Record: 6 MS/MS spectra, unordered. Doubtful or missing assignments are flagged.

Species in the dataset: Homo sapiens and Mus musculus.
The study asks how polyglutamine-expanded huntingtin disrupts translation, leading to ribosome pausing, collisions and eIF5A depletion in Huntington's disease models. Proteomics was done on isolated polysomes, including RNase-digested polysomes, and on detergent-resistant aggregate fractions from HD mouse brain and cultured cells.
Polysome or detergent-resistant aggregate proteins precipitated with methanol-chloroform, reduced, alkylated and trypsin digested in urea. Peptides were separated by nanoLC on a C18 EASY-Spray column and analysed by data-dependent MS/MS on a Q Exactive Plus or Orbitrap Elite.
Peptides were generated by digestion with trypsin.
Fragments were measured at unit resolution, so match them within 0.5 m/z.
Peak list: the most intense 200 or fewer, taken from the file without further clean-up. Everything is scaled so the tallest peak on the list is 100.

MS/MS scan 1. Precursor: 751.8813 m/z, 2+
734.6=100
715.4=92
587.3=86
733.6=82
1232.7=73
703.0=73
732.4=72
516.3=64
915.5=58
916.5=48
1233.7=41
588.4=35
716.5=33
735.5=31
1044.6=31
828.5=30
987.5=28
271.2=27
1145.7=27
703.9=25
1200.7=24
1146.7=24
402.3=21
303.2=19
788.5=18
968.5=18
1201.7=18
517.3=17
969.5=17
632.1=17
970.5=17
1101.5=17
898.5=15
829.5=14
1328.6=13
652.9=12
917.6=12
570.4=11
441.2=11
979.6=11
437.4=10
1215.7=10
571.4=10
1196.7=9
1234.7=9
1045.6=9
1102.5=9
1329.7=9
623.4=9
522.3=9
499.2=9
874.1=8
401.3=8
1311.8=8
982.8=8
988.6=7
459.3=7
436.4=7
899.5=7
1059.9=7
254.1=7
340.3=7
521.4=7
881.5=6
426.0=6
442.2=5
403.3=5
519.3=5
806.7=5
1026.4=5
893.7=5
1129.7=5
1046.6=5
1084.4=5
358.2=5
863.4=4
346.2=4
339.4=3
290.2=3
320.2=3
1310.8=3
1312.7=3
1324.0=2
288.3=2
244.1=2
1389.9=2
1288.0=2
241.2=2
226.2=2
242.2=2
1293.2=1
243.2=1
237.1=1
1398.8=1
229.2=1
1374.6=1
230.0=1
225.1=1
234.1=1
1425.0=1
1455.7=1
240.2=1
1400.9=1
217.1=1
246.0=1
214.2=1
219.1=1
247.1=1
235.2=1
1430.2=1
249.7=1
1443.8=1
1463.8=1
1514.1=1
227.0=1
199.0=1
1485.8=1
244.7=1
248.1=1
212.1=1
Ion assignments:
m/z 254.1: b2-NH3
m/z 271.2: b2
m/z 303.2: y2
m/z 340.3: b3-H2O
m/z 358.2: b3
m/z 402.3: y3
m/z 403.3: y3 isotope
m/z 441.2: b4-H2O
m/z 459.3: b4
m/z 516.3: y4
m/z 517.3: y4 isotope
m/z 570.4: y5-NH3 or b5-H2O
m/z 587.3: y5
m/z 588.4: y5 isotope
m/z 715.4: y6
m/z 716.5: y6 isotope
m/z 788.5: b7
m/z 828.5: y7
m/z 829.5: y7 isotope
m/z 898.5: b8-H2O or y8-NH3
m/z 915.5: y8
m/z 987.5: b9
m/z 988.6: b9 isotope
m/z 1044.6: y9
m/z 1045.6: y9 isotope
m/z 1101.5: b10
m/z 1102.5: b10 isotope
m/z 1145.7: y10
m/z 1146.7: y10 isotope
m/z 1200.7: b11
m/z 1201.7: b11 isotope
m/z 1215.7: y11-NH3
m/z 1232.7: y11
m/z 1233.7: y11 isotope
m/z 1310.8: b12-H2O
m/z 1311.8: b12-NH3
m/z 1312.7: b12-NH3 isotope
m/z 1328.6: b12
m/z 1329.7: b12 isotope
Leading candidate: NK(fo)STESLQANVQR (prob. 0.90)
Mods: formylation on K2; Error: -0.3 ppm; Intensity explained: 55%; Order not fixed by the main ion series: N1-K2

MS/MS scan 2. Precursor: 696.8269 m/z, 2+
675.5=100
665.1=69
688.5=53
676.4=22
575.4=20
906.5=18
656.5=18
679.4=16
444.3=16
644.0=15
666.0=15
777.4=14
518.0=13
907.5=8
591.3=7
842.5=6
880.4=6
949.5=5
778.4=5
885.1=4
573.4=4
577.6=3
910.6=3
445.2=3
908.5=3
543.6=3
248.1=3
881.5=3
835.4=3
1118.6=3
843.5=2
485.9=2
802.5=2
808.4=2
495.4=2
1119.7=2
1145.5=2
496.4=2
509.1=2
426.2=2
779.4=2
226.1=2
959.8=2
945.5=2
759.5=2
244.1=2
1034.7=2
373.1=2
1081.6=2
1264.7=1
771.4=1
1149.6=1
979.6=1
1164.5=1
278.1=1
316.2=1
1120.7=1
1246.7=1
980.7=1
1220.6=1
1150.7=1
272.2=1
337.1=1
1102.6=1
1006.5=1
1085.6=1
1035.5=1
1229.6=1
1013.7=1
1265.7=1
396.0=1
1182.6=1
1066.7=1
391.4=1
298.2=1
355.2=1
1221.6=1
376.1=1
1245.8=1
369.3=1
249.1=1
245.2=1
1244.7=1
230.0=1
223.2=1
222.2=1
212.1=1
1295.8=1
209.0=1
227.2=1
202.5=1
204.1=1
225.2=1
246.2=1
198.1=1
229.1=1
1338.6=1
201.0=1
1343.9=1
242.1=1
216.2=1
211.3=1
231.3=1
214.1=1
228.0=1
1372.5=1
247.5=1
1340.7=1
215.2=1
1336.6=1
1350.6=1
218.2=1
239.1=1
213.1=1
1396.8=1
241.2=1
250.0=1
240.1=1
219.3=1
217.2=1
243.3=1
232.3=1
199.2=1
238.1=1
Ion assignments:
m/z 248.1: y2
m/z 426.2: y4-H2O
m/z 444.3: y4
m/z 445.2: y4 isotope
m/z 518.0: y8²⁺
m/z 575.4: y9²⁺
m/z 591.3: y5
m/z 777.4: y6
m/z 778.4: y6 isotope
m/z 802.5: b6
m/z 906.5: y7
m/z 907.5: y7 isotope
m/z 949.5: b7
m/z 1145.5: b9
Leading candidate: (carb)-AEDKEWM(ox)PVTK (prob. 0.80)

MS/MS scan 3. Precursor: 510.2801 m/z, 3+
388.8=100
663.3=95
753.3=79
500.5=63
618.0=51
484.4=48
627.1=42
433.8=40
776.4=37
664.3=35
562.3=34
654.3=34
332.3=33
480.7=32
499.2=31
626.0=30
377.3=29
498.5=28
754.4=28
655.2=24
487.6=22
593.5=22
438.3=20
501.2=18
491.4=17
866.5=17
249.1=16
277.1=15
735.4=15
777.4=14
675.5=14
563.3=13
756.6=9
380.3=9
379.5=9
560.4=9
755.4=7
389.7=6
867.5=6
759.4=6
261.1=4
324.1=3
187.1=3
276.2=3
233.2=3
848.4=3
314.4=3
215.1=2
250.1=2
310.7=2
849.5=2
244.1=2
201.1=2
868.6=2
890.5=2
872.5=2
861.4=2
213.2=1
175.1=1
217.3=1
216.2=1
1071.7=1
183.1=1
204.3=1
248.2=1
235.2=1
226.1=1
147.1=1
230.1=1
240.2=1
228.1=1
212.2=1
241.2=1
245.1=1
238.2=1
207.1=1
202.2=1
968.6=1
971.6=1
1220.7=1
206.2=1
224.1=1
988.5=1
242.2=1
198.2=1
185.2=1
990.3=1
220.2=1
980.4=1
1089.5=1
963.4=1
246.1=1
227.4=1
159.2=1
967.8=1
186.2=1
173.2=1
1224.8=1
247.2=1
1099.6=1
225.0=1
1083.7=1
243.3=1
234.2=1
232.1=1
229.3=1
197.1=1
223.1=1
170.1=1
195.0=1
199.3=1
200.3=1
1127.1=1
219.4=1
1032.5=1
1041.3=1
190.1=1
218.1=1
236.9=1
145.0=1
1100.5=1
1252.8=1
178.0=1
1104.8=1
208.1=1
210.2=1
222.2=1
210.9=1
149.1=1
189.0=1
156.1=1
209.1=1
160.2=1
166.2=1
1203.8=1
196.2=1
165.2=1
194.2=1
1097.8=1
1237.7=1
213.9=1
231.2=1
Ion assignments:
m/z 249.1: a2
m/z 276.2: y2
m/z 277.1: b2
m/z 332.3: y5²⁺
m/z 377.3: b6²⁺
m/z 388.8: y6²⁺
m/z 433.8: b7²⁺
m/z 438.3: y7²⁺
m/z 484.4: b8²⁺
m/z 562.3: y4
m/z 563.3: y4 isotope
m/z 627.1: y10²⁺
m/z 654.3: b5
m/z 663.3: y5
m/z 664.3: y5 isotope
m/z 735.4: b6-H2O
m/z 753.3: b6
m/z 754.4: b6 isotope
m/z 759.4: y6-NH3
m/z 776.4: y6
m/z 777.4: y6 isotope
m/z 848.4: b7-H2O
m/z 866.5: b7
m/z 867.5: b7 isotope
Leading candidate: YLYTLVITDK(carb)EK (prob. 0.80); YLYTLVITDKEK(carb) (prob. 0.10)

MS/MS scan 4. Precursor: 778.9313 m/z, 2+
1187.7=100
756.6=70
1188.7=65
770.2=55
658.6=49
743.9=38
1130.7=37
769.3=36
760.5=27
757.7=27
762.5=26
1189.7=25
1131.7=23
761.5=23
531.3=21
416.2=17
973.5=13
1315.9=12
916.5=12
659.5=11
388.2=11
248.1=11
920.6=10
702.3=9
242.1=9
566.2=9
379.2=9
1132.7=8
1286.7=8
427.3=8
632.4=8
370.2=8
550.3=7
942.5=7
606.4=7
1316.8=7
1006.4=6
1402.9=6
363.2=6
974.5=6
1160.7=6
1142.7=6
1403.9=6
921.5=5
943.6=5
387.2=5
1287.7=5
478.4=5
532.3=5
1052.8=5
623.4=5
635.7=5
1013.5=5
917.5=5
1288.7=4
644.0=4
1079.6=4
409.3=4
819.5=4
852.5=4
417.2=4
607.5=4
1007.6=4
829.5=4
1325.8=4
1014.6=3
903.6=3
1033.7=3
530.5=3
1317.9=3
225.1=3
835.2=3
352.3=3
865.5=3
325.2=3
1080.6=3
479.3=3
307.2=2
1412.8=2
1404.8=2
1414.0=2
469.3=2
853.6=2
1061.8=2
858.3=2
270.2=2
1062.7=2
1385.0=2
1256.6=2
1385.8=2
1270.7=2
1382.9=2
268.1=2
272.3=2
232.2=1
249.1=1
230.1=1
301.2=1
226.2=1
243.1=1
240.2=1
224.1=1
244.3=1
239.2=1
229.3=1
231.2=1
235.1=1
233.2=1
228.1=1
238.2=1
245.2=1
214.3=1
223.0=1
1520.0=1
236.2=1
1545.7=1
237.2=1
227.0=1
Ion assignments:
m/z 232.2: y2
m/z 242.1: b2
m/z 352.3: b3-H2O
m/z 370.2: b3
m/z 379.2: y3
m/z 409.3: b4-H2O
m/z 427.3: b4
m/z 478.4: y4
m/z 566.2: y10²⁺
m/z 606.4: y5
m/z 607.5: y5 isotope
m/z 658.6: y12²⁺
m/z 702.3: y13²⁺
m/z 770.2: prec-H2O²⁺
m/z 852.5: b8
m/z 853.6: b8 isotope
m/z 920.6: y8
m/z 921.5: y8 isotope
m/z 1033.7: y9
m/z 1079.6: b10
m/z 1080.6: b10 isotope
m/z 1130.7: y10
m/z 1131.7: y10 isotope
m/z 1160.7: b11-H2O
m/z 1187.7: y11
m/z 1188.7: y11 isotope
m/z 1315.9: y12
m/z 1316.8: y12 isotope
m/z 1325.8: b12
m/z 1382.9: b13
m/z 1402.9: y13
m/z 1403.9: y13 isotope
Leading candidate: (cam)-PSKGPLQSVQVFGR (prob. 0.85)
Mods: carbamidomethylation on the N-terminus; Error: +0.6 ppm; Intensity explained: 46%; Order not fixed by the main ion series: Q7-S8

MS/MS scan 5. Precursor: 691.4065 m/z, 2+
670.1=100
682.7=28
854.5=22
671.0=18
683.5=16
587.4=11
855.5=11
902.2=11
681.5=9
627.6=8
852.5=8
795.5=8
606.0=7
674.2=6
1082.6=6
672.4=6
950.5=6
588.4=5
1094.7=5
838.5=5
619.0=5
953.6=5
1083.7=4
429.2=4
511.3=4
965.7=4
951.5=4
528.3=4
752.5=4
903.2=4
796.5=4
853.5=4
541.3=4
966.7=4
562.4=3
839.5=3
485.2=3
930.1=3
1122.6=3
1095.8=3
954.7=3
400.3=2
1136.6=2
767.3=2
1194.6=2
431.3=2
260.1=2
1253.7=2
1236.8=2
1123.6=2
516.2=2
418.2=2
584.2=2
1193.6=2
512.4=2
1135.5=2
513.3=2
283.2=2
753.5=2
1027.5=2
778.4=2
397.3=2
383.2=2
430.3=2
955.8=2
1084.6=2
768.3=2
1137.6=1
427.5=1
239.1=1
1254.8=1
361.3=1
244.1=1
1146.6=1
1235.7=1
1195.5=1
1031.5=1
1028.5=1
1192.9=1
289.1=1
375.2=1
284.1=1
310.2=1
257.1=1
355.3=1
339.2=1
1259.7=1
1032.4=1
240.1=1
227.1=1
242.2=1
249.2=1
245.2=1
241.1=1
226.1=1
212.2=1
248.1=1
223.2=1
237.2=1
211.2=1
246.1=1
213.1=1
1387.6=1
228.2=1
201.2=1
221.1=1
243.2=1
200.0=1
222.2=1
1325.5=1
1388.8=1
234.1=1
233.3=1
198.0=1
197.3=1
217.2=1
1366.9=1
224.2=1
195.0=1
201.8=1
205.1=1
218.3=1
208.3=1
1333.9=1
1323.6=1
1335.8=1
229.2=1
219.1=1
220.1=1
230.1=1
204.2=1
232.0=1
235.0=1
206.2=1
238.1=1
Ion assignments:
m/z 260.1: y2
m/z 429.2: b3
m/z 430.3: b3 isotope
m/z 511.3: b4-NH3
m/z 528.3: b4
m/z 587.4: y5
m/z 588.4: y5 isotope
m/z 606.0: y11²⁺
m/z 682.7: prec-H2O²⁺
m/z 795.5: b7
m/z 796.5: b7 isotope
m/z 854.5: y8
m/z 855.5: y8 isotope
m/z 953.6: y9
m/z 954.7: y9 isotope
m/z 1082.6: y10
m/z 1083.7: y10 isotope
m/z 1094.7: a10
m/z 1122.6: b10
m/z 1123.6: b10 isotope
m/z 1193.6: y11-NH3
Leading candidate: K(carb)KEVPAVPETLK (prob. 0.75); (carb)-KKEVPAVPETLK (prob. 0.05); KK(carb)EVPAVPETLK (prob. 0.05)

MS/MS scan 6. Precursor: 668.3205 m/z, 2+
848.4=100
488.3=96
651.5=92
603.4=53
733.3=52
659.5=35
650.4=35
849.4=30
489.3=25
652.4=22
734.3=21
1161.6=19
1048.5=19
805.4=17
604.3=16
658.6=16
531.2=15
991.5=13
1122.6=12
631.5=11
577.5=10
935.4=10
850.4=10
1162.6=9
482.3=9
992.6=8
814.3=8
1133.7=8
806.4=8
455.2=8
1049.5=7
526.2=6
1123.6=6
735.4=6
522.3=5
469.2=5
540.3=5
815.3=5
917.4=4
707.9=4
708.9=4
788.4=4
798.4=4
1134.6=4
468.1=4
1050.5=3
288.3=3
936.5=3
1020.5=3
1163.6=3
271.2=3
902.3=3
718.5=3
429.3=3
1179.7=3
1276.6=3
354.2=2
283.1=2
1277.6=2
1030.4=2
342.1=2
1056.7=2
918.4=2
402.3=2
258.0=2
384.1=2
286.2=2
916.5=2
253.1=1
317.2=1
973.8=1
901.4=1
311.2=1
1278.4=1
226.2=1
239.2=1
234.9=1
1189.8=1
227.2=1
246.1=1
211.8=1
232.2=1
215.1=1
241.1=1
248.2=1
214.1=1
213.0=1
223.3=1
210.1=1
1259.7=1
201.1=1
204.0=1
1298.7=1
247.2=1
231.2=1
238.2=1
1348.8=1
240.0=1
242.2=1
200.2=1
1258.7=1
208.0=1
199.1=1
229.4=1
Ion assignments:
m/z 271.2: y2-NH3
m/z 288.3: y2
m/z 488.3: y4
m/z 489.3: y4 isotope
m/z 531.2: b4
m/z 603.4: y5
m/z 604.3: y5 isotope
m/z 659.5: prec-H2O²⁺
m/z 718.5: y6
m/z 733.3: b6
m/z 734.3: b6 isotope
m/z 788.4: y7-NH3
m/z 805.4: y7
m/z 806.4: y7 isotope
m/z 848.4: b7
m/z 849.4: b7 isotope
m/z 935.4: b8
m/z 936.5: b8 isotope
m/z 991.5: y9
m/z 992.6: y9 isotope
m/z 1020.5: a9
m/z 1030.4: b9-H2O
m/z 1048.5: b9
m/z 1049.5: b9 isotope
m/z 1122.6: y10
m/z 1123.6: y10 isotope
m/z 1133.7: a10
m/z 1161.6: b10
m/z 1162.6: b10 isotope
Leading candidate: (cam)-RMGESDDSILR (prob. 0.65); RM(cam)GESDDSILR (prob. 0.05)